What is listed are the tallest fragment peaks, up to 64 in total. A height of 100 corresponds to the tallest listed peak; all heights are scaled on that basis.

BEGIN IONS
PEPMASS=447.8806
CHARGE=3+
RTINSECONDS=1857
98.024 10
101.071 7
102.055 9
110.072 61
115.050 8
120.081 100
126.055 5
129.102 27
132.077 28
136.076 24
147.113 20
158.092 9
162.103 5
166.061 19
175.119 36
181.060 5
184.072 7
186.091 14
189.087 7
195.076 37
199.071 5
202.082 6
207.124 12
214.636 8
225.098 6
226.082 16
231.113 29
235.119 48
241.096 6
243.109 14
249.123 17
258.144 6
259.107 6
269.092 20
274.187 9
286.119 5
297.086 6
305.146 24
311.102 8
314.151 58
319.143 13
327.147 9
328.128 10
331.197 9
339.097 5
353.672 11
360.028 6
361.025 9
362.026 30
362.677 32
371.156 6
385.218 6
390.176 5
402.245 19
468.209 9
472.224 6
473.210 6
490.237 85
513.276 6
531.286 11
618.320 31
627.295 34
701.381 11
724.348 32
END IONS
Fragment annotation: y1 +R (175.119), y4 +SNN (490.237), y5 +H (627.295), y5(2+) (314.151), y6 +P (724.348), y6(2+) (362.677), b2 +NQ (243.109), b3 +F (390.176), y1-NH3 (158.092), y4-H2O (472.224), y4-NH3 (473.210), y5-H2O(2+) (305.146), y6-H2O(2+) (353.672), b2-H2O (225.098), b2-NH3 (226.082), int(SN-H2O) (184.072), int(SN) (202.082), int(PH-CO) (207.124), int(PH) (235.119), immonium Q (101.071), immonium H (110.072), immonium F (120.081)
Interpretation: NQFLDPHSNNR - 99%
Chemical formula: C56H84N20O19 | Cleavages seen: 6 of 10 | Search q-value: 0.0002 | Taxon: Saccharomyces cerevisiae | Neutral mass: 1340.620 Da | Cleavage: one end was not made by the enzyme

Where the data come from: The sample is from Saccharomyces cerevisiae. Conditions of this sample: medium: YPD. Protease for the digest: trypsin. The mass spectrometer used for acquisition was Q Exactive HF.